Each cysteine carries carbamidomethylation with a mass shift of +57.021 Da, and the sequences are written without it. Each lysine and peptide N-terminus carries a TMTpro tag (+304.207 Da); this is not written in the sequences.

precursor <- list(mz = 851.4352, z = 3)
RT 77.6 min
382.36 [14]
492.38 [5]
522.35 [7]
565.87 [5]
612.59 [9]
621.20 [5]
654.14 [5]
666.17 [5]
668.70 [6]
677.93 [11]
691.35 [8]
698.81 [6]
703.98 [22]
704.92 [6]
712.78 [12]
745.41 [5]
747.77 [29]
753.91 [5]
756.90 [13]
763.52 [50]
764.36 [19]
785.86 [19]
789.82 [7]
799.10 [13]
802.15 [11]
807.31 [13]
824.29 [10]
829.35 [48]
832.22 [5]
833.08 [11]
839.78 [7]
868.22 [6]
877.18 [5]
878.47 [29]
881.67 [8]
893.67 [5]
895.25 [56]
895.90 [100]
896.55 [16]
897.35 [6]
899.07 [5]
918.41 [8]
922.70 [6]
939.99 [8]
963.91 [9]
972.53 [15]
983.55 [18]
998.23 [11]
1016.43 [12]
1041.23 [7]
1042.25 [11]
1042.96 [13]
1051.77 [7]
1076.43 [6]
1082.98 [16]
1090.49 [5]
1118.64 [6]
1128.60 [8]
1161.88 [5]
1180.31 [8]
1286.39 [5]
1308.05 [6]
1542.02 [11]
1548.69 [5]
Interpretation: HDPSLQ[Deamidated]PWSASYDPGSAK 90%
PTMs: deamidation on Q6
Formula: C102[13C]14H172N24[15N]4O36
Calculated mass: 2551.2840 Da
Precursor error: -0.1 ppm
Share of listed intensity explained: 53%
Bond coverage: 7 of 17
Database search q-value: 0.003
From protein: Carbonic anhydrase 3 (Ca3, P16015)
Protein's organism: Mus musculus
Measured neutral mass: 2551.284 Da
Labelled peaks: y2+ (522.35); y5+ (763.52); y5++ (382.36); y6+ (878.47); y8+ (1128.60); y12++ (785.86); b6+ (983.55); b6++ (492.38); b10++ (712.78); b13++ (895.90); b15++ (972.53); b16++ (1016.43); b17++ (1051.77); y5-H2O+ (745.41); b10-H2O++ (703.98); b11-H2O++ or b11-NH3++ (747.77); b12-H2O++ or b12-NH3++ (829.35); b15-H2O++ or b15-NH3++ (963.91); b17-NH3++ or b17-H2O++ (1042.96); y5+ isotope (764.36)

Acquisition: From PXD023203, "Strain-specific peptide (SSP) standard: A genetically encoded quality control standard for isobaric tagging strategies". The sample derives from Mus musculus. Conditions of this sample: material: liver; mixed channels: liver from 8 mouse strains (129S1/SvImJ, A/J, C57BL/6J, CAST/EiJ, NOD/ShiLtJ, NZO/HlLtJ, PWK/PhJ, WSB/EiJ). Digested with trypsin. Fragment spectra were generated by CID and measured on Orbitrap Eclipse. Fragment tolerance: 0.5 m/z.